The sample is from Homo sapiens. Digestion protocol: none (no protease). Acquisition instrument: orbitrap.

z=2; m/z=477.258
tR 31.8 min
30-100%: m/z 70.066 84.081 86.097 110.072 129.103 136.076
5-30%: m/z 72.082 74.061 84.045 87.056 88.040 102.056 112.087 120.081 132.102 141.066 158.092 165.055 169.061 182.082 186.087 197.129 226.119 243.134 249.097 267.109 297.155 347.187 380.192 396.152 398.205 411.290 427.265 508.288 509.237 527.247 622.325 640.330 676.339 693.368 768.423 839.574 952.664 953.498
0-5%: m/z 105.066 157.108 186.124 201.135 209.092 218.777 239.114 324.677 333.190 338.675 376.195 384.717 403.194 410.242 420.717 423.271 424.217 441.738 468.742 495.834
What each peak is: 84.05 [imm(E-H2O)], 84.08 [imm(K-NH3)], 86.10 [imm(L/I)], 87.06 [imm(N)], 102.06 [imm(E)], 110.07 [imm(H)], 132.10 [y1], 158.09 [a2], 169.06 [b2-NH3], 186.09 [b2], 243.13 [y2-H2O], 297.16 [b3-NH3], 338.68 [b6-NH3 2+], 347.19 [b6 2+], 380.19 [y3-H2O], 384.72 [y6 2+], 396.15 [internal EHE], 398.21 [y3], 403.19 [b7-NH3 2+], 410.24 [b4-NH3], 427.27 [b4], 441.74 [y7 2+], 468.74 [precursor-NH3 2+], 508.29 [internal KIEH], 509.24 [y4-H2O], 527.25 [y4], 622.33 [y5-H2O], 640.33 [y5], 676.34 [b6-NH3], 693.37 [b6], 768.42 [y6]
Sequences that fit:
* ANKIEHEL 0.99
Mods: none; Share of listed intensity explained: 55%; Bonds covered: 7 of 7; Species: Homo sapiens; Precursor neutral mass: 952.501 Da; Stretches of unproven order: none